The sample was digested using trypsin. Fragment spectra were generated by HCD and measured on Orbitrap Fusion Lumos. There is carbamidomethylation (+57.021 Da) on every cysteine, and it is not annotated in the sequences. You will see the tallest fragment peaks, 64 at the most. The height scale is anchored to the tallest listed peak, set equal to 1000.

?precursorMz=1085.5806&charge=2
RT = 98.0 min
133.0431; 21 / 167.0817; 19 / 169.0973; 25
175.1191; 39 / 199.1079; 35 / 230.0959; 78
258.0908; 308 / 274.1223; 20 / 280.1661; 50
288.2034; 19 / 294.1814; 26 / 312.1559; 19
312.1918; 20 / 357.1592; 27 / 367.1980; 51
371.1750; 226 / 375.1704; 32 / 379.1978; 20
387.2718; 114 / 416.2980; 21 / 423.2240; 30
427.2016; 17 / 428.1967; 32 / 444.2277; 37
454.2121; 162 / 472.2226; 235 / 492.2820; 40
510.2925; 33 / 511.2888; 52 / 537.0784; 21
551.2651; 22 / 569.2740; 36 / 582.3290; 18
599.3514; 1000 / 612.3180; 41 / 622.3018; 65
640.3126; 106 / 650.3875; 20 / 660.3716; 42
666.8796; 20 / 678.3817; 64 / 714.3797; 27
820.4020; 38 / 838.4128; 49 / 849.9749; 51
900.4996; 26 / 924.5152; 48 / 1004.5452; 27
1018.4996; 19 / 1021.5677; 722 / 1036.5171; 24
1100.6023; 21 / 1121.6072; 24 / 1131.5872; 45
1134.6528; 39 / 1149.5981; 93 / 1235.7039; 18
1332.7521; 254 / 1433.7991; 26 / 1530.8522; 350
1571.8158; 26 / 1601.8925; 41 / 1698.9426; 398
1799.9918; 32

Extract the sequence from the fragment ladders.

The precursor is at m/z 1085.5806, its charge is 2+, and its neutral mass is 2169.147 Da.

Reading the y ions from the C-terminus, with water plus a proton (19.018) as the start:
y1 175.1191: +156.1013 = R
y2 288.2034: +113.0843 = L/I
y3 387.2718: +99.0684 = V
y5 599.3514: +212.0796 = a gap that could be D + P
y6 714.3797: +115.0283 = D
y8 924.5152: +210.1355 = a gap that could be L/I + P
y9 1021.5677: +97.0525 = P
y10 1134.6528: +113.0851 = L/I
y11 1235.7039: +101.0511 = T
y12 1332.7521: +97.0482 = P
y13 1433.7991: +101.0470 = T
y14 1530.8522: +97.0531 = P
y15 1601.8925: +71.0403 = A
y16 1698.9426: +97.0501 = P
y17 1799.9918: +101.0492 = T
Going from the last y ion to the whole peptide (MH+): 370.16 = a gap, not read here

Here is the b series, read from the N-terminus and starting from a proton (1.007):
b2 258.0908: +257.0835 = a gap that could be C(+57.02) + P, or E + Q
b3 371.1750: +113.0842 = L/I
b4 472.2226: +101.0476 = T
b5 569.2740: +97.0514 = P
b6 640.3126: +71.0386 = A
b8 838.4128: +198.1002 = a gap that could be P + T
b10 1036.5171: +198.1043 = a gap that could be P + T
b11 1149.5981: +113.0810 = L/I
b? 1571.8158: +422.2177 = a gap, not read here

Reading, N- to C-terminus: {257.0835}LTPAPTPTLP{210.1355}D{212.0796}VLR (unresolved stretches are given as masses). L is written for L/I.

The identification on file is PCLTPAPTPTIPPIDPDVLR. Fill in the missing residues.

PC[Carbamidomethyl] weighs 257.083, for the gap of 257.0835.
PI weighs 210.137, for the gap of 210.1355.
PD weighs 212.080, for the gap of 212.0796.
Peptide mass: 2169.150 Da (calculated).

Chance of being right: 0.99
Assigned peaks: y1 = 175.12 | y2 = 288.20 | y3 = 387.27 | y5 = 599.35 | y6 = 714.38 | y8 = 924.52 | y9 = 1021.57 | y10 = 1134.65 | y11 = 1235.70 | y12 = 1332.75 | y12^2+ = 666.88 | y13 = 1433.80 | y14 = 1530.85 | y15 = 1601.89 | y16 = 1698.94 | y16^2+ = 849.97 | y17 = 1799.99 | y17^2+ = 900.50 | b2 = 258.09 | b3 = 371.18 | b4 = 472.22 | b5 = 569.27 | b6 = 640.31 | b8 = 838.41 | b10 = 1036.52 | b11 = 1149.60 | b15 = 1571.82 | y5-17 = 582.33 | y9-17 = 1004.55 | b4-18 = 454.21 | b5-18 = 551.27 | b6-18 = 622.30 | b8-18 = 820.40 | b10-18 = 1018.50 | b11-18 = 1131.59 | a2 = 230.10 | a4 = 444.23 | a6 = 612.32 | a11 = 1121.61 | internal-PA = 169.10 | internal-TP = 199.11 | internal-CL = 274.12 | internal-LTP-18 = 294.18 | internal-PDV = 312.16 | internal-LTP = 312.19 | internal-CLT-18 = 357.16 | internal-TPAP = 367.20 | internal-CLT = 375.17 | internal-PPID = 423.22 | internal-PTPTI = 510.29 | imm C(cam) = 133.04